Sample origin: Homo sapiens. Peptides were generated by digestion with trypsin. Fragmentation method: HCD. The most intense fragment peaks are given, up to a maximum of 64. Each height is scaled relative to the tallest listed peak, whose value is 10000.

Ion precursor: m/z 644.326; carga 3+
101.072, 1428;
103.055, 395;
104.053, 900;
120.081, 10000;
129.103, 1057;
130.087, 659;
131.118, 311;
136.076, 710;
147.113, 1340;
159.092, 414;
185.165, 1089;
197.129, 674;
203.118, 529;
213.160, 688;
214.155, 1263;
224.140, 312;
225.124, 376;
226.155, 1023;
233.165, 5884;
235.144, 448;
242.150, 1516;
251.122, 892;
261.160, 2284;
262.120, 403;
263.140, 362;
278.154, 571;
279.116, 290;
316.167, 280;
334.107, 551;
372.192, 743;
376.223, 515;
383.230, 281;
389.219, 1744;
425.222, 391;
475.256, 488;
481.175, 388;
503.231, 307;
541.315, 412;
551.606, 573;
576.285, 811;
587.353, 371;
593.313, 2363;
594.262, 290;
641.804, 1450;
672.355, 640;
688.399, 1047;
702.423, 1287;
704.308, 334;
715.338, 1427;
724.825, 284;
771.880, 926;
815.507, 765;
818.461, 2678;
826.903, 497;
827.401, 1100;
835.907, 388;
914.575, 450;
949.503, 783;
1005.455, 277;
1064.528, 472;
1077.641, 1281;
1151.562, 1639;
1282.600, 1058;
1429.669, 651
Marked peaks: 147.11 (y1) | 278.15 (y2) | 425.22 (y3) | 593.31 (y5) | 818.46 (y7) | 949.50 (y8) | 475.26 (y8 2+) | 1064.53 (y9) | 1151.56 (y10) | 576.29 (y10 2+) | 1282.60 (y11) | 641.80 (y11 2+) | 1429.67 (y12) | 715.34 (y12 2+) | 771.88 (y13 2+) | 835.91 (y14 2+) | 261.16 (b2) | 389.22 (b3) | 129.10 (y1-H2O) | 130.09 (y1-NH3) | 826.90 (y14-H2O 2+) | 372.19 (b3-NH3) | 233.17 (a2) | 214.16 (int LQ-CO) | 226.16 (int PK) | 242.15 (int LQ) | 251.12 (int FM-CO) | 279.12 (int FM) | 316.17 (int PAF) | 334.11 (int MSD) | 481.18 (int FMSD) | 541.32 (int PKPAF) | 672.36 (int PKPAFM) | 101.07 (imm(Q)) | 104.05 (imm(M)) | 120.08 (imm(F))
Match: FLQLFMSDMPKPAFMK
Estimated confidence: 99%
Mods: none; Elemental formula: C91H139N19O21S3; Calculated mass: 1929.9555 Da; Explained intensity: 76%; Cleavages seen: 12 of 15; Taxon: Homo sapiens; Measured neutral mass: 1929.956 Da; Residues the ladder does not order: F1-L2, P10-K11, P12-A13